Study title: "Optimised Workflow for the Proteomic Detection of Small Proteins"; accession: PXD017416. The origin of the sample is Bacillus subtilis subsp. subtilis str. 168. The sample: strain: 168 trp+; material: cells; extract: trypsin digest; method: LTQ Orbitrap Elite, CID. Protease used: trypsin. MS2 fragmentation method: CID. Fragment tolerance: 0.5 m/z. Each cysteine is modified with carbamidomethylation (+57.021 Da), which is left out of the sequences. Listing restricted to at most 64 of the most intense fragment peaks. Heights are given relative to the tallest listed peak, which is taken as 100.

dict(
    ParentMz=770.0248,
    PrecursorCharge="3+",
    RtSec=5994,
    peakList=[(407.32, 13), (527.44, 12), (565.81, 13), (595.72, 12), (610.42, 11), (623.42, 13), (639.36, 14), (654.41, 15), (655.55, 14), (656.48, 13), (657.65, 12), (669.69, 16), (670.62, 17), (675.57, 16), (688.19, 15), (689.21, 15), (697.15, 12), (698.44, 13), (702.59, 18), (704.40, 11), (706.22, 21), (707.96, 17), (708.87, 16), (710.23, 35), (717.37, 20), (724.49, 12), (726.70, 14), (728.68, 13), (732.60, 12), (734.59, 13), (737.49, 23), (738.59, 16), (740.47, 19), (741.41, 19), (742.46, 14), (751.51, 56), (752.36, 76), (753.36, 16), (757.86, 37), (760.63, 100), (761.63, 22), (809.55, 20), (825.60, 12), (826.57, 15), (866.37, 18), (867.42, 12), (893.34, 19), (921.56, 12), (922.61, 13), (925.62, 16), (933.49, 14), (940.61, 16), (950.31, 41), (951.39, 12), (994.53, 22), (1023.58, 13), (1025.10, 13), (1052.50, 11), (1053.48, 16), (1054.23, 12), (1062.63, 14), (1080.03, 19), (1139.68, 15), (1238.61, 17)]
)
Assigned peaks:
710.23  y6
809.55  y7 +V
994.53  y9 +GQ
757.86  y13++
950.31  y17++
1062.63  y20++ +PGA
925.62  b10
Interpretation: AIPGALN[+0.9840]GVMFNQGQVCCAGSR - tentative
Precursor neutral mass: 2307.053 Da